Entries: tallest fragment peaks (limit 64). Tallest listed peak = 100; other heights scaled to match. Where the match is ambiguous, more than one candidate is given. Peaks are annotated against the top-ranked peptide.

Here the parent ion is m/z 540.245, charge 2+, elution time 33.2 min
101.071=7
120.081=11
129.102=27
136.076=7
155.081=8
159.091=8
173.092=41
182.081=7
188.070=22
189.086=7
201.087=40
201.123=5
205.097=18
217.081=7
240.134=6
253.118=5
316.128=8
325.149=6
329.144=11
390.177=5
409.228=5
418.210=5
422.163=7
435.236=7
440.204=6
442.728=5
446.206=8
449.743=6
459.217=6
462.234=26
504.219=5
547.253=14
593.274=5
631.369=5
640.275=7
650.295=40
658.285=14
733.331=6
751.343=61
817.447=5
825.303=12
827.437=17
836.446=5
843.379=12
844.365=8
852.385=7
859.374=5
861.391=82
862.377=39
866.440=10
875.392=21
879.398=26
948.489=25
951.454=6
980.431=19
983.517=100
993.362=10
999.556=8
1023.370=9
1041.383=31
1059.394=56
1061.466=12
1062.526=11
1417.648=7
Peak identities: 861.391 y7-H2O, 751.343 y6, 173.092 a2, 201.087 b2, 650.295 y5, 862.377 y7-NH3, 879.398 y7, 462.234 y3, 875.392 b8, 205.097 y1, 329.144 b3, 446.206 GMKE internal, 316.128 y2-H2O, 159.091 imm. W, 101.071 imm. Q, 733.331 y6-H2O, 440.204 y7++, 593.274 y4, 418.210 TGMK internal
Possible sequences:
  AEQTGMKEW	very high, 99%
Modified residues: none; Elemental formula: C46H70N12O16S; Calculated mass: 1078.4753 Da; Intensity explained: 44%; Bond coverage: 6 of 8; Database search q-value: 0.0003; Source protein: Cytoskeleton-associated protein 5 (CKAP5, Q14008); Protein positions: 969-977; Organism: Homo sapiens; Precursor neutral mass: 1078.475 Da

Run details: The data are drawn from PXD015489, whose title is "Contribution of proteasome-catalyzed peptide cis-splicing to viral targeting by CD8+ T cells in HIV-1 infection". Source species: Homo sapiens. The sample: strain: C8166; material: T cell line cells; treatment: HIV-1 IIIB infection; extract: HLA class I-bound peptides (W6/32 immunoprecipitation). The peptides were analyzed without enzymatic digestion. Instrument of acquisition: Orbitrap Fusion Lumos.